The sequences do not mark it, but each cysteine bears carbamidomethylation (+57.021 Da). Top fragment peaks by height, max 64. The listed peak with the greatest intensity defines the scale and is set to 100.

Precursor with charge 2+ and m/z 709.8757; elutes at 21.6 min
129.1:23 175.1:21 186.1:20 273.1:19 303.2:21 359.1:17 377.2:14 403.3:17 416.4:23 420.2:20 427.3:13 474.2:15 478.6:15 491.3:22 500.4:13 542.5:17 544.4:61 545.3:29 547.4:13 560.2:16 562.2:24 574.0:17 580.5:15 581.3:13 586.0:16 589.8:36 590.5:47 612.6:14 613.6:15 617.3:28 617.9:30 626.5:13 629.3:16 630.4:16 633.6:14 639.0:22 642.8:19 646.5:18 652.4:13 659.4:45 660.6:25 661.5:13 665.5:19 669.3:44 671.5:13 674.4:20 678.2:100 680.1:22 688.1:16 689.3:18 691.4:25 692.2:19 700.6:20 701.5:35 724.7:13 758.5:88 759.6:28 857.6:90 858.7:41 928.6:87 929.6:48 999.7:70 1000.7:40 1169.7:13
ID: ANSM[+15.9949]AAVVDQIRK (99%)
PTMs: oxidation on M4
Share of listed intensity explained: 50%
Backbone bonds with an ion: 11 of 12
Protein: Transmembrane protein (TGME49_212300, S8G5E3)
Location: 631-643
Organism: Toxoplasma gondii
Measured neutral mass: 1417.737 Da
Residues the ladder does not order: R12-K13
Ions assigned:
mz,ion
857.6,y7+
758.5,y6+
928.6,y8+
999.7,y9+
544.4,y4+
929.6,y8+ isotope
659.4,y5+
858.7,y7+ isotope
1000.7,y9+ isotope
759.6,y6+ isotope
660.6,y5+ isotope
562.2,b6+
416.4,y3+
129.1,y1-H2O+
491.3,b5+
303.2,y2+
420.2,b4+
186.1,b2+
674.4,y12++
273.1,b3+
574.0,y10++
403.3,b4-NH3+
474.2,b5-NH3+
500.4,y9++

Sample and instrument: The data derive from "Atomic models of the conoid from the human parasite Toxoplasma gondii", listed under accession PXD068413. The sample analysed here came from Toxoplasma gondii. The proteins underwent trypsin digestion. Mass spectrometer used: Orbitrap Eclipse. Fragment tolerance: 0.5 m/z.